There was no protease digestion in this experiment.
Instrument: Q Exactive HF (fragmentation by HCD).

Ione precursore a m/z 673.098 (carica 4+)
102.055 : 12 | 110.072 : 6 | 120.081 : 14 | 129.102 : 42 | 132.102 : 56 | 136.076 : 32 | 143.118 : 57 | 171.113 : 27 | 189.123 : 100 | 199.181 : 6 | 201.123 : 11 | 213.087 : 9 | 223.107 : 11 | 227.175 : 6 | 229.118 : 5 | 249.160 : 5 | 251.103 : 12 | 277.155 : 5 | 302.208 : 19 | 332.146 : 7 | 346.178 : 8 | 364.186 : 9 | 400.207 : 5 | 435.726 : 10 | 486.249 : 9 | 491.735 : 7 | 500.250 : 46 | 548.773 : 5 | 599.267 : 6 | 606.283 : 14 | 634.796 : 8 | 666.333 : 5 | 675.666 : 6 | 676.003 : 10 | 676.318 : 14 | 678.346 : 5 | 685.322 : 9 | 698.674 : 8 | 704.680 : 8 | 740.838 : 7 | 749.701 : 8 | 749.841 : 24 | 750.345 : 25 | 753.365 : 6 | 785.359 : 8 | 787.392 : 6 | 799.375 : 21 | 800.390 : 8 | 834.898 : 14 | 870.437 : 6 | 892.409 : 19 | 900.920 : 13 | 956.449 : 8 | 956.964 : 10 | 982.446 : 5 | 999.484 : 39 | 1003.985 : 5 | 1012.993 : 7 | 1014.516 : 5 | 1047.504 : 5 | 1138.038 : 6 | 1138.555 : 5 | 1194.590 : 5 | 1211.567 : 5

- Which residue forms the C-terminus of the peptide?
  Leucine or isoleucine (L/I)

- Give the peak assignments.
  y1 +L (132.102); y2 +G (189.123); y3 +L (302.208); b6²⁺ (400.207); b7 +A (870.437); b7²⁺ (435.726); b8 +E (999.484); b8²⁺ (500.250); b9²⁺ +P (548.773); b10 +D (1211.567); b10²⁺ (606.283); b11²⁺ +G (634.796); b12²⁺ +T (685.322); b13²⁺ +E (749.841); b14²⁺ +V (799.375); b15²⁺ +A (834.898); b16²⁺ +D (892.409); b17²⁺ +K (956.449); b18²⁺ +I (1012.993); b18³⁺ (675.666); b19³⁺ +S (704.680); b20²⁺ +Y (1138.038); b21²⁺ +L (1194.590); y2-H2O (171.113); b2-H2O²⁺ (120.081); b8-NH3 (982.446); b8-NH3²⁺ (491.735); b12-H2O²⁺ (676.318); b13-H2O²⁺ (740.838); b18-H2O²⁺ (1003.985); b19-H2O²⁺ (1047.504); int(LL-CO) (199.181); int(IS) (201.123); int(PD) (213.087); int(SY-CO) (223.107); int(LL) (227.175); int(EV) (229.118); int(YL-CO) (249.160); int(SY) (251.103); int(YL) (277.155); int(ISY-H2O) (346.178); int(ISY) (364.186); int(PDGTEV) (599.267); immonium E (102.055); immonium Y (136.076); b18³⁺ 13C (676.003); b13²⁺ 13C (750.345)

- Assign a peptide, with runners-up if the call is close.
  KQREEQAEPDGTEVADKISYLLGL - 0.99